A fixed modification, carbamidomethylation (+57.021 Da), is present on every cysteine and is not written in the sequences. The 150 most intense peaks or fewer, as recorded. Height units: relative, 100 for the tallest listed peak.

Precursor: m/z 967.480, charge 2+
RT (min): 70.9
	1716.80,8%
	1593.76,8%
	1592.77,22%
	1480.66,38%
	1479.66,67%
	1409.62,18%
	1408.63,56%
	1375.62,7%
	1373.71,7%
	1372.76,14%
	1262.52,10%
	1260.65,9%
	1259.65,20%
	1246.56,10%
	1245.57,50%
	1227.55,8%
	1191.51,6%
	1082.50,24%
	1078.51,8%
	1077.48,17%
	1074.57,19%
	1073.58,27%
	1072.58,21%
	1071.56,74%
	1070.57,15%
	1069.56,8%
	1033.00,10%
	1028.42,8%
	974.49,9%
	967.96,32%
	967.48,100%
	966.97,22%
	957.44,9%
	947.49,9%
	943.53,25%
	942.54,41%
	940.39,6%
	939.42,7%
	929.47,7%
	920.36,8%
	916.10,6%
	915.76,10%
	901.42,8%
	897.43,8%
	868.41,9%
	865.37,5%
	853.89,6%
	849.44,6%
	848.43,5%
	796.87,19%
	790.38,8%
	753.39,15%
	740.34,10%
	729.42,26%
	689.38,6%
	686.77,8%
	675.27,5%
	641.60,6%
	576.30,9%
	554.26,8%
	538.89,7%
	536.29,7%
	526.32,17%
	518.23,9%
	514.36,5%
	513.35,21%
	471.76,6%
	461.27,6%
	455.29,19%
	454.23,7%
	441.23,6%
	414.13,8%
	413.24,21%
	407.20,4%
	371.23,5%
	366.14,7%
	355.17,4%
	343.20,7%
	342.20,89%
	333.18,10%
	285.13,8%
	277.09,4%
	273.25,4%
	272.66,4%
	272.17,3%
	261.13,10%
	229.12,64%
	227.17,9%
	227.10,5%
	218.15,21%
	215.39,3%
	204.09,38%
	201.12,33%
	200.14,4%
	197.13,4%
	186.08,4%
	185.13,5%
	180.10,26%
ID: DLLIAYYDVDYEKN[+0.9840]AK
Estimated confidence: 0.99
Could also be: n/a
Mods: deamidation on N14
Elemental formula: C89H132N18O30
Backbone bonds with an ion: 10 of 15
Protein's organism: Homo sapiens
Observed mass: 1932.945 Da
Order not fixed by the main ion series: D1-L2, D8-V9, D10-E12, A15-K16
Peak annotations: y2 = 218.15, y3 = 333.18, y4 = 461.27, y7 = 868.41, y9 = 1082.50, y10 = 1245.57, y11 = 1408.63, y12 = 1479.66, y12^2+ = 740.34, y13^2+ = 796.87, b2 = 229.12, b3 = 342.20, b4 = 455.29, b5 = 526.32, b14 = 1716.80, y2-H2O = 200.14, y10-H2O = 1227.55, a2 = 201.12, prec^2+ = 967.48, int IA = 185.13, int LL = 227.17, b3 iso1 = 343.20, y10 iso1 = 1246.56, y11 iso1 = 1409.62, y12 iso1 = 1480.66

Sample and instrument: Origin (species): Homo sapiens. Experimental condition: material: exosomes (extracellular vesicles) from AML blasts; clinical group: acute myeloid leukemia; method: LC-MS/MS, Q Exactive. Digestion of the proteins employed trypsin. Spectra were acquired by HCD fragmentation.